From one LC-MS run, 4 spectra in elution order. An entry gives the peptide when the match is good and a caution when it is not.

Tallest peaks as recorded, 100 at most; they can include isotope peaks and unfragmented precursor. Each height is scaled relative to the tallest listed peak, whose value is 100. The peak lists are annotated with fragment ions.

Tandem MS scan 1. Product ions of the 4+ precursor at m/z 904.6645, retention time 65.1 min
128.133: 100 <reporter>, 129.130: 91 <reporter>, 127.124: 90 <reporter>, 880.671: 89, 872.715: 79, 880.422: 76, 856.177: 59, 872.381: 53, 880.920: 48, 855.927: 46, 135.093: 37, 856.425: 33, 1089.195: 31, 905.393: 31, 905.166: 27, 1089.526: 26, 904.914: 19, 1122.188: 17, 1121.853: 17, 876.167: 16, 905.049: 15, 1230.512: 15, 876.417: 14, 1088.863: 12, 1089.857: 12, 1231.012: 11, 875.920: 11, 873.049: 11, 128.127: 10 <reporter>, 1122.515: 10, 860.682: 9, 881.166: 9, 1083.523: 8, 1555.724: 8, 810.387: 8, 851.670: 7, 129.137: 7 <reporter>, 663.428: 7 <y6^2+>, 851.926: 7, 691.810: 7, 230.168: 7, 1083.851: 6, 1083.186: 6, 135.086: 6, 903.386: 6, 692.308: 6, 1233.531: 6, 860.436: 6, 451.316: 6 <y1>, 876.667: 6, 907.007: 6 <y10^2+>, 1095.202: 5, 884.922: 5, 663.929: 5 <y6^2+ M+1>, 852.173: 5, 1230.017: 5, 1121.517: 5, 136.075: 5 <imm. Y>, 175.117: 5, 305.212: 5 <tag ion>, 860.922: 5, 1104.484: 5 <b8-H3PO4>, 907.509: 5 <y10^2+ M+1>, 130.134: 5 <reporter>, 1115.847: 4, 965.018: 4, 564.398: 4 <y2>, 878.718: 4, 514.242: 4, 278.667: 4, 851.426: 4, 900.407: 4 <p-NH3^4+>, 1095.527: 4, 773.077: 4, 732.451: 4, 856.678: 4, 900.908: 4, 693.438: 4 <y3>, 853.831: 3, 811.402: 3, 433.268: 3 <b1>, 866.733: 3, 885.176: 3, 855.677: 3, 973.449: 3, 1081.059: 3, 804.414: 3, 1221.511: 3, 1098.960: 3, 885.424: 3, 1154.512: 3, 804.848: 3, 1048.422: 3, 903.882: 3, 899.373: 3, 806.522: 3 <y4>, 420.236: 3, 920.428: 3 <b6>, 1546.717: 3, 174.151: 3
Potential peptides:
#1 [+304.2071]-QNGSNDS[+79.9663]DRYS[+79.9663]DNEEDSK[+304.2071]IELK[+304.2071], probability 60%
#2 [+304.2071]-QNGSNDS[+79.9663]DRY[+79.9663]SDNEEDSK[+304.2071]IELK[+304.2071], probability 15%
#3 [+304.2071]-QNGSNDSDRY[+79.9663]S[+79.9663]DNEEDSK[+304.2071]IELK[+304.2071], probability 5%

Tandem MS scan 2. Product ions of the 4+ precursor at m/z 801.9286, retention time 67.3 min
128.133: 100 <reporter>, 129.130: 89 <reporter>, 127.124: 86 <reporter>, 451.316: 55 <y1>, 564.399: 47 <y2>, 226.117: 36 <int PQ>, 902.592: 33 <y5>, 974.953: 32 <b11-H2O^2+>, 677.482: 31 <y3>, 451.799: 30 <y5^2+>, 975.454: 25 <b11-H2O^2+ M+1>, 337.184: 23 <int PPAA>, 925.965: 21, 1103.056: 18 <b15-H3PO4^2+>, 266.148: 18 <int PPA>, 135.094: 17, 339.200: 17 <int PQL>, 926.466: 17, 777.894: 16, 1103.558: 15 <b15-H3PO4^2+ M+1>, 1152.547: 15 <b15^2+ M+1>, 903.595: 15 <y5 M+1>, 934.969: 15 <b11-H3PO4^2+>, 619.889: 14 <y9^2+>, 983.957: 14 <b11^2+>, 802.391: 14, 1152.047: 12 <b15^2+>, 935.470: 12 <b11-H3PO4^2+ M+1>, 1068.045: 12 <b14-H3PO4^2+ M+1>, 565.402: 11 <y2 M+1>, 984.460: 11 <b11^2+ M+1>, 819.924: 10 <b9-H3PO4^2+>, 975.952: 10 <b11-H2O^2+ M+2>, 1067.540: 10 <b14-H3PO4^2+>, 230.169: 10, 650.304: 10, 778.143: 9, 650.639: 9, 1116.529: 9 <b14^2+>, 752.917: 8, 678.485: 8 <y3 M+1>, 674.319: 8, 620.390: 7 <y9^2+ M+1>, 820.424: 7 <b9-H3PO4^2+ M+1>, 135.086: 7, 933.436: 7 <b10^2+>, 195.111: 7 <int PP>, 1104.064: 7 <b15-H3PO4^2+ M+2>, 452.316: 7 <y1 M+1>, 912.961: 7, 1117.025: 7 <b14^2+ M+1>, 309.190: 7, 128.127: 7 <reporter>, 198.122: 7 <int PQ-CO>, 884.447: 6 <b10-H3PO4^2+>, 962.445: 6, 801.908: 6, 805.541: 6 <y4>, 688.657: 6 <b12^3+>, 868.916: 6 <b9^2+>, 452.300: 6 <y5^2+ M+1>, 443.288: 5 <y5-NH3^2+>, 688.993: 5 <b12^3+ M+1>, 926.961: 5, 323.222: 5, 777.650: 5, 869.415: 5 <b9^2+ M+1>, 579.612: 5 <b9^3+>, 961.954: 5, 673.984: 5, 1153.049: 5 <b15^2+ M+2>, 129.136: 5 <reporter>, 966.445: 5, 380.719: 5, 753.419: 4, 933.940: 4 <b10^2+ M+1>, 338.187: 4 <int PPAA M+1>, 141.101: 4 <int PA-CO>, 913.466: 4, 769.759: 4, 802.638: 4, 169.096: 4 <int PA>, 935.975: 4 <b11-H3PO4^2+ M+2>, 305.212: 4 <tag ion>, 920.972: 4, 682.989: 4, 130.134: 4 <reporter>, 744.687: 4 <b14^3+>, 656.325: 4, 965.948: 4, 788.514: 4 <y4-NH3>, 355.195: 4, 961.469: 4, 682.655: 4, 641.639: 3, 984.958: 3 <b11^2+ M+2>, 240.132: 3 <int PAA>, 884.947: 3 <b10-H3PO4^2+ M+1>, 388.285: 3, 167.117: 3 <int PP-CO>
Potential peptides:
#1 [+304.2071]-K[+304.2071]RES[+79.9663]ESESDETPPAAPQLIK[+304.2071], probability 98%

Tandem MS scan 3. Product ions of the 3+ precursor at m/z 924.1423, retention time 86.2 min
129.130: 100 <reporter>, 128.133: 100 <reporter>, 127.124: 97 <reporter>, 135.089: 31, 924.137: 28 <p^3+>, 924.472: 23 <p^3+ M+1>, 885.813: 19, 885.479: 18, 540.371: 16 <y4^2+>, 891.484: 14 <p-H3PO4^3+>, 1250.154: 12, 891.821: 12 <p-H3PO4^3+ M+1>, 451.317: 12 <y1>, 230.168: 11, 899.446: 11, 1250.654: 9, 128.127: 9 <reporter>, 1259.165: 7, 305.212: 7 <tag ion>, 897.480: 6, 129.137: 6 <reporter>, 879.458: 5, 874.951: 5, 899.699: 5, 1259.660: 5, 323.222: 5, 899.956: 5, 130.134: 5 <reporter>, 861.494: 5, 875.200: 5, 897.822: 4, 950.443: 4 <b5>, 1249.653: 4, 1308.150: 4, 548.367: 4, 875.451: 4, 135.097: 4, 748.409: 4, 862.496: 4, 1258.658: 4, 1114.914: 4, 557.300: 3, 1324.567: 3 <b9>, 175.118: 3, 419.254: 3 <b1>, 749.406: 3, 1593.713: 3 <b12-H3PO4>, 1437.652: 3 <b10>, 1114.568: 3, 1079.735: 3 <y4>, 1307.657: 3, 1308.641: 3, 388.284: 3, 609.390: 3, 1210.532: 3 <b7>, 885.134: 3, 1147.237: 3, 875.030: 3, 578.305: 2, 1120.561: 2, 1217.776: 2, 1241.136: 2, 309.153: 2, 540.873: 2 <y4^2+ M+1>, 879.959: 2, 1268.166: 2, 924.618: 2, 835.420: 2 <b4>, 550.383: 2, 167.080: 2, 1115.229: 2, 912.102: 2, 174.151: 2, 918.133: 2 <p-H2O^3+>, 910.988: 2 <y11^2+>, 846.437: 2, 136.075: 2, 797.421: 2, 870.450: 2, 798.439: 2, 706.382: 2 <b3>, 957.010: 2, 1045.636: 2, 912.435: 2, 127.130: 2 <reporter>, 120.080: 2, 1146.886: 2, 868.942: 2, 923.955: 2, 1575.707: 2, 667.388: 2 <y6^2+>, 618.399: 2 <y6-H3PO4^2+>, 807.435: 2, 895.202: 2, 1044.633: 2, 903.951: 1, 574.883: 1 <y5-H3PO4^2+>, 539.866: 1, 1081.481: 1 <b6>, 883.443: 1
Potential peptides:
#1 [+304.2071]-NWTEDMEGGISS[+79.9663]PVK[+304.2071]K[+304.2071], probability 98%

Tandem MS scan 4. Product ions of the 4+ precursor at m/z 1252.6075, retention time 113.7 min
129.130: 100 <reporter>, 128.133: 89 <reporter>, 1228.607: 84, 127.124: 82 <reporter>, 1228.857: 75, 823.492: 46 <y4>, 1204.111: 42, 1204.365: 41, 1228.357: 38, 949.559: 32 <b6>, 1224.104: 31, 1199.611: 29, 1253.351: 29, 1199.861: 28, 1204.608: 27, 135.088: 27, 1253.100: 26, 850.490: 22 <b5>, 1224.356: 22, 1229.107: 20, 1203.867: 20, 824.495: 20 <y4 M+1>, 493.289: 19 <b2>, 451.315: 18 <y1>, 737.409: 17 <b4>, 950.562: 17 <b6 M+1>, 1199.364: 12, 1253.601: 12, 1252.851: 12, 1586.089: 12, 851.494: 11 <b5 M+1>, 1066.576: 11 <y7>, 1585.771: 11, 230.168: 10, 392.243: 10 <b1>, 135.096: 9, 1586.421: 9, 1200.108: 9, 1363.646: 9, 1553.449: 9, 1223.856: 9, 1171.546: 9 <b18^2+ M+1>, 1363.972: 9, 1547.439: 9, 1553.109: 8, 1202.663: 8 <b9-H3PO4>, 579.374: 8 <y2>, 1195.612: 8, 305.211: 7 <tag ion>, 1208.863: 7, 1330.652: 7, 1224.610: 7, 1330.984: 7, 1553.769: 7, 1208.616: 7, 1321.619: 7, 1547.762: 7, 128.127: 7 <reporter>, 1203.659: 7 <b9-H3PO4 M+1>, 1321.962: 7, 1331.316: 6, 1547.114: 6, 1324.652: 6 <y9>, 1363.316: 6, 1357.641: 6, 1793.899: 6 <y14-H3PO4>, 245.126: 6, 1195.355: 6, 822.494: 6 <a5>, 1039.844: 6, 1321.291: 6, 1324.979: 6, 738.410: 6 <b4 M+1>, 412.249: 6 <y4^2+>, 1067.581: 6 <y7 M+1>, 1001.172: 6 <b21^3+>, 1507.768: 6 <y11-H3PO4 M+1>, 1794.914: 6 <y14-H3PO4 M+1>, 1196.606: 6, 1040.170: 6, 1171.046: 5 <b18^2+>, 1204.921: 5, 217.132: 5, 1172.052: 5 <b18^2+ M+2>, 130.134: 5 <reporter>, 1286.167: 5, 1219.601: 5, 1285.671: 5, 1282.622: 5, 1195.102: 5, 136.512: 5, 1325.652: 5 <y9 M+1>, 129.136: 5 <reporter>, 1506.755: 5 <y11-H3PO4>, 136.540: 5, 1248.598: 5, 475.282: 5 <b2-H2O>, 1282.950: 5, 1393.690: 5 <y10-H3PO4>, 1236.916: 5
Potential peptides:
#1 [+304.2071]-STPFIVPSS[+79.9663]PTEQEGRQDK[+304.2071]PMDTSVLS[+79.9663]EEGGEPFQK[+304.2071], probability 65%
#2 [+304.2071]-STPFIVPS[+79.9663]SPTEQEGRQDK[+304.2071]PMDTSVLS[+79.9663]EEGGEPFQK[+304.2071], probability 20%
#3 [+304.2071]-STPFIVPSS[+79.9663]PTEQEGRQDK[+304.2071]PMDTS[+79.9663]VLSEEGGEPFQK[+304.2071], probability 5%

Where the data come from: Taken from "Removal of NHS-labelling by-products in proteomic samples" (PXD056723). Species in the dataset: Homo sapiens and Bos taurus. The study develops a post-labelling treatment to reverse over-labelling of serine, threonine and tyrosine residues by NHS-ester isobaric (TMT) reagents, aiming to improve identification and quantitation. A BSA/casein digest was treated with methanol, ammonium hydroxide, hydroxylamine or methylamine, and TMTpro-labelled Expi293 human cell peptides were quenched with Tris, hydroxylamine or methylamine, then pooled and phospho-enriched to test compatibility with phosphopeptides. Sample details: strain: Expi293; material: cell line tryptic peptides; treatment: pooled quench conditions; extract: phosphopeptide enriched (Zr IMAC); pooled channels: Tris, hydroxylamine, methylamine quench. Digestion: trypsin. The instrument in this experiment was Orbitrap Ascend; ions were fragmented by HCD.